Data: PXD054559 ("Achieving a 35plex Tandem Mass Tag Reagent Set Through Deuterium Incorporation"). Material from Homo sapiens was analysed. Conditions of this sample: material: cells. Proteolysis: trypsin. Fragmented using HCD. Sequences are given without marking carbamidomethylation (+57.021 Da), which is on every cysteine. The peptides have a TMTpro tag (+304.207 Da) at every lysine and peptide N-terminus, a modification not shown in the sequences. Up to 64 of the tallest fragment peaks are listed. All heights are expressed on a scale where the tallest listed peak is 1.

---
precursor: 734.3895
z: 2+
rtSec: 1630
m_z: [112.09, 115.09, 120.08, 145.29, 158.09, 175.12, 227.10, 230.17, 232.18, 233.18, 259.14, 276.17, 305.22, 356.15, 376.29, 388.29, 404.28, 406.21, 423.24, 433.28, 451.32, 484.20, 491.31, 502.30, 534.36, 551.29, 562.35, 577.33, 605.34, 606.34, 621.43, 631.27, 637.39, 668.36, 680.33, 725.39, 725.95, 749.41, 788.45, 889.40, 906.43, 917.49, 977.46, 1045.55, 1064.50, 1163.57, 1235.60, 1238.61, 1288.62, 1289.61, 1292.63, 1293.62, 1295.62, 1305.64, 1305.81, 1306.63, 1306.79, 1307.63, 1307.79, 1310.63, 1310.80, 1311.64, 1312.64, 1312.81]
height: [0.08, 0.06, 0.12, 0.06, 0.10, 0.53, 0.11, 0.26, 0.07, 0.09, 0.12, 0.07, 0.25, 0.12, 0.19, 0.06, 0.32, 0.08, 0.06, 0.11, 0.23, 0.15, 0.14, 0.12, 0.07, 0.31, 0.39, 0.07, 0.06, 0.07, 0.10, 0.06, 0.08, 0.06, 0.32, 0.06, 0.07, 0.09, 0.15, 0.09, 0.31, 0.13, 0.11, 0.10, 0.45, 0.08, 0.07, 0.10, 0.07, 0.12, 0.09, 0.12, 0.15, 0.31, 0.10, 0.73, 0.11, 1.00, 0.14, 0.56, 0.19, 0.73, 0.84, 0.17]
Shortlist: {"VSAPEEQFTR": "confident"}
Elemental formula: C58[13C]7H103N15[15N]2O21
Theoretical neutral mass: 1466.7690 Da
Precursor mass error: -3.1 ppm
Bonds covered: 8 of 9
Residues whose order the peaks leave open: P4-E5
Fragment matches:
175.12  y1+ +R
276.17  y2+ +T
423.24  y3+ +F
551.29  y4+ +Q
680.33  y5+ +E
906.43  y7+ +PE
977.46  y8+ +A
1064.50  y9+ +S
404.28  b1+ +V
491.31  b2+ +S
562.35  b3+ +A
788.45  b5+ +PE
917.49  b6+ +E
1045.55  b7+ +Q
158.09  y1-NH3+
259.14  y2-NH3+
406.21  y3-NH3+
889.40  y7-NH3+
376.29  a1+
534.36  a3+
725.39  precursor-H2O++
356.15  int. PEE
484.20  int. PEEQ
631.27  int. PEEQF
112.09  immonium R-NH3
120.08  immonium F
305.22  tag ion